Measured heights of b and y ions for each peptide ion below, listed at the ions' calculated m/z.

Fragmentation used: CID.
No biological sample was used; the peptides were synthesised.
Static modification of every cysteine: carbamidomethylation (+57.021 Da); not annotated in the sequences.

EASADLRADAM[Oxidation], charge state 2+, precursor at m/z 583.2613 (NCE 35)
#1 [500.738,1.00] [b10^2]
#2 [1000.469,0.85] [b10]
#3 [807.367,0.81] [y7]
#4 [692.340,0.63] [y6]
#5 [483.221,0.59] [y9^2]
#6 [965.436,0.44] [y9]
#7 [237.090,0.37] [y2]
#8 [423.154,0.33] [y4]
#9 [518.740,0.33] [y10^2]
#10 [929.432,0.30] [b9]
#11 [474.183,0.26] [b5]
#12 [743.368,0.22] [b7]
#13 [352.117,0.19] [y3]
#14 [814.405,0.19] [b8]
#15 [878.404,0.19] [y8]
#16 [166.053,0.15] [y1]
#17 [439.705,0.11] [y8^2]
#18 [201.087,0.07] [b2]
#19 [359.156,0.07] [b4]
#20 [404.187,0.07] [y7^2]
#21 [465.220,0.07] [b9^2]
#22 [1036.473,0.07] [y10]
#23 [288.119,0.04] [b3]
#24 [407.706,0.04] [b8^2]

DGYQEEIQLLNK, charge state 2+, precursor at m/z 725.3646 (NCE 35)
#1 [1189.573,1.00] [b10]
#2 [615.382,0.75] [y5]
#3 [986.552,0.71] [y8]
#4 [487.324,0.67] [y4]
#5 [1076.490,0.58] [b9]
#6 [835.347,0.57] [b7]
#7 [857.509,0.50] [y7]
#8 [261.156,0.43] [y2]
#9 [963.405,0.42] [b8]
#10 [374.240,0.38] [y3]
#11 [1114.610,0.35] [y9]
#12 [1303.616,0.22] [b11]
#13 [593.220,0.20] [b5]
#14 [557.809,0.17] [y9^2]
#15 [336.119,0.16] [b3]
#16 [639.340,0.16] [y10^2]
#17 [464.178,0.12] [b4]
#18 [667.851,0.02] [y11^2]

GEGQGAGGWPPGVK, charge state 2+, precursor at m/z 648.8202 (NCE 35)
#1 [497.308,1.00] [y5]
#2 [800.332,0.36] [b9]
#3 [303.203,0.35] [y3]
#4 [797.430,0.31] [y8]
#5 [555.788,0.21] [y12^2]
#6 [925.489,0.21] [y10]
#7 [620.309,0.15] [y13^2]
#8 [740.409,0.12] [y7]
#9 [400.255,0.11] [y4]
#10 [683.388,0.09] [y6]
#11 [868.468,0.09] [y9]
#12 [1150.528,0.09] [b13]
#13 [527.277,0.06] [y11^2]
#14 [614.253,0.06] [b8]
#15 [372.151,0.05] [b4]
#16 [500.210,0.05] [b6]
#17 [897.385,0.05] [b10]
#18 [557.231,0.04] [b7]
#19 [187.071,0.02] [b2]
#20 [244.093,0.02] [b3]
#21 [370.708,0.02] [y7^2]
#22 [429.173,0.02] [b5]
#23 [463.248,0.02] [y10^2]
#24 [994.438,0.02] [b11]
#25 [1051.459,0.02] [b12]
#26 [1110.569,0.02] [y12]
#27 [246.181,0.01] [y2]
#28 [434.737,0.01] [y9^2]

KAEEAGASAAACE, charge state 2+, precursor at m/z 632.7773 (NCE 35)
#1 [957.464,1.00] [b11]
#2 [886.427,0.62] [b10]
#3 [308.091,0.54] [y2]
#4 [657.320,0.40] [b7]
#5 [608.234,0.38] [y6]
#6 [815.389,0.38] [b9]
#7 [559.251,0.35] [b12^2]
#8 [379.128,0.22] [y3]
#9 [744.352,0.21] [b8]
#10 [450.165,0.20] [y4]
#11 [529.262,0.20] [b5]
#12 [736.293,0.16] [y8]
#13 [1117.494,0.15] [b12]
#14 [521.202,0.14] [y5]
#15 [479.235,0.12] [b11^2]
#16 [807.330,0.12] [y9]
#17 [586.283,0.10] [b6]
#18 [458.225,0.09] [b4]
#19 [443.717,0.07] [b10^2]
#20 [936.373,0.06] [y10]
#21 [329.182,0.04] [b3]
#22 [679.272,0.04] [y7]
#23 [1065.415,0.02] [y11]

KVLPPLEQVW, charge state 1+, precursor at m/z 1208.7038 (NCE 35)
#1 [868.456,1.00] [y7]
#2 [1004.614,0.45] [b9]
#3 [777.487,0.21] [b7]
#4 [981.540,0.11] [y8]
#5 [905.545,0.10] [b8]
#6 [648.444,0.03] [b6]
#7 [771.404,0.03] [y6]

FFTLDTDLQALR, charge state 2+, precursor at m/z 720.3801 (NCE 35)
#1 [931.484,1.00] [y8]
#2 [1145.616,0.77] [y10]
#3 [816.457,0.51] [y7]
#4 [1044.568,0.37] [y9]
#5 [396.192,0.29] [b3]
#6 [600.383,0.29] [y5]
#7 [359.240,0.26] [y3]
#8 [487.299,0.26] [y4]
#9 [573.312,0.26] [y10^2]
#10 [624.303,0.23] [b5]
#11 [1265.641,0.20] [b11]
#12 [295.144,0.17] [b2]
#13 [953.461,0.17] [b8]
#14 [1081.520,0.17] [b9]
#15 [715.410,0.14] [y6]
#16 [288.203,0.11] [y2]
#17 [840.377,0.11] [b7]
#18 [1152.557,0.11] [b10]
#19 [509.276,0.09] [b4]

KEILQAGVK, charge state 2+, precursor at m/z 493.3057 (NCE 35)
#1 [857.509,1.00] [y8]
#2 [728.466,0.69] [y7]
#3 [615.382,0.31] [y6]
#4 [839.499,0.18] [b8]
#5 [371.229,0.07] [b3]
#6 [374.240,0.07] [y4]
#7 [258.145,0.05] [b2]
#8 [502.298,0.05] [y5]
#9 [147.113,0.04] [y1]
#10 [303.203,0.04] [y3]
#11 [740.430,0.04] [b7]
#12 [612.372,0.02] [b5]
#13 [683.409,0.02] [b6]

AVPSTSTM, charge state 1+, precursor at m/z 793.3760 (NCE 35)
#1 [623.271,1.00] [y6]
#2 [644.325,0.08] [b7]
#3 [456.245,0.04] [b5]
#4 [543.277,0.04] [b6]
#5 [268.166,0.02] [b3]
#6 [439.186,0.01] [y4]

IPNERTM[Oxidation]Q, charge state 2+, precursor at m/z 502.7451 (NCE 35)
#1 [446.203,1.00] [y7^2]
#2 [794.346,0.10] [y6]
#3 [891.399,0.05] [y7]
#4 [551.261,0.03] [y4]
#5 [858.414,0.03] [b7]
#6 [211.144,0.02] [b2]
#7 [397.677,0.02] [y6^2]
#8 [429.711,0.02] [b7^2]
#9 [680.303,0.02] [y5]
#10 [454.230,0.01] [b4]
#11 [610.331,0.01] [b5]

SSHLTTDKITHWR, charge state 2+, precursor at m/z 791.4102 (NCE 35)
#1 [1157.606,1.00] [y9]
#2 [840.484,0.87] [y6]
#3 [704.354,0.80] [b12^2]
#4 [599.305,0.66] [y4]
#5 [1056.558,0.48] [y8]
#6 [742.337,0.43] [b7]
#7 [712.389,0.33] [y5]
#8 [1270.690,0.31] [y10]
#9 [955.511,0.30] [y7]
#10 [312.130,0.28] [b3]
#11 [425.214,0.26] [b4]
#12 [983.516,0.20] [b9]
#13 [498.257,0.16] [y3]
#14 [361.198,0.15] [y2]
#15 [526.262,0.15] [b5]
#16 [870.432,0.15] [b8]
#17 [1221.622,0.15] [b11]
#18 [747.894,0.13] [y12^2]
#19 [1407.702,0.13] [b12]
#20 [635.849,0.10] [y10^2]
#21 [1084.563,0.10] [b10]
#22 [627.310,0.08] [b6]
#23 [579.307,0.03] [y9^2]

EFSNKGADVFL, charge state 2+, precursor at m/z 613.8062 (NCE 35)
#1 [548.259,1.00] [b10^2]
#2 [279.170,0.94] [y2]
#3 [948.442,0.80] [b9]
#4 [474.725,0.25] [b9^2]
#5 [549.285,0.22] [y10^2]
#6 [950.494,0.22] [y9]
#7 [493.266,0.13] [y4]
#8 [734.347,0.11] [b7]
#9 [849.374,0.10] [b8]
#10 [1095.510,0.08] [b10]
#11 [378.239,0.07] [y3]
#12 [277.118,0.06] [b2]
#13 [475.751,0.05] [y9^2]
#14 [564.303,0.05] [y5]
#15 [606.288,0.03] [b5]
#16 [749.419,0.03] [y7]
#17 [863.462,0.03] [y8]
#18 [425.190,0.02] [b8^2]
#19 [432.235,0.02] [y8^2]
#20 [478.193,0.02] [b4]
#21 [621.324,0.02] [y6]

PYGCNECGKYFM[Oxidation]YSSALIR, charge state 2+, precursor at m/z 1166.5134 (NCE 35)
#1 [1036.455,1.00] [y17^2]
#2 [1266.619,0.71] [y10]
#3 [1066.408,0.57] [b9]
#4 [1103.555,0.57] [y9]
#5 [809.452,0.43] [y7]
#6 [646.388,0.29] [y6]
#7 [956.487,0.29] [y8]
#8 [1117.987,0.29] [y18^2]
#9 [1229.471,0.29] [b10]
#10 [1376.540,0.29] [b11]
#11 [1451.735,0.29] [y12]
#12 [1611.766,0.29] [y13]
#13 [721.261,0.14] [b6]

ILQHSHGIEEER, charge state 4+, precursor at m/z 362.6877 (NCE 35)
#1 [445.553,1.00] [y11^3]
#2 [339.182,0.28] [b9^3]
#3 [433.204,0.19] [y3]
#4 [387.206,0.18] [b7^2]
#5 [562.247,0.12] [y4]
#6 [304.162,0.11] [y2]
#7 [407.858,0.11] [y10^3]
#8 [508.270,0.11] [b9^2]
#9 [443.748,0.09] [b8^2]
#10 [296.168,0.06] [b8^3]
#11 [175.119,0.05] [y1]
#12 [382.196,0.05] [b10^3]
#13 [547.255,0.05] [y9^2]
#14 [227.175,0.04] [b2]
#15 [478.725,0.03] [y8^2]
#16 [572.791,0.03] [b10^2]
#17 [281.627,0.02] [y4^2]
#18 [246.650,0.01] [b4^2]

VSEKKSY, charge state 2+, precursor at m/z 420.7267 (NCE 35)
#1 [371.193,1.00] [y6^2]
#2 [654.346,0.31] [y5]
#3 [741.378,0.27] [y6]
#4 [525.303,0.19] [y4]
#5 [572.340,0.19] [b5]
#6 [182.081,0.17] [y1]
#7 [187.108,0.12] [b2]
#8 [269.113,0.12] [y2]
#9 [659.372,0.10] [b6]
#10 [327.676,0.08] [y5^2]
#11 [397.208,0.06] [y3]
#12 [330.190,0.04] [b6^2]
#13 [444.245,0.04] [b4]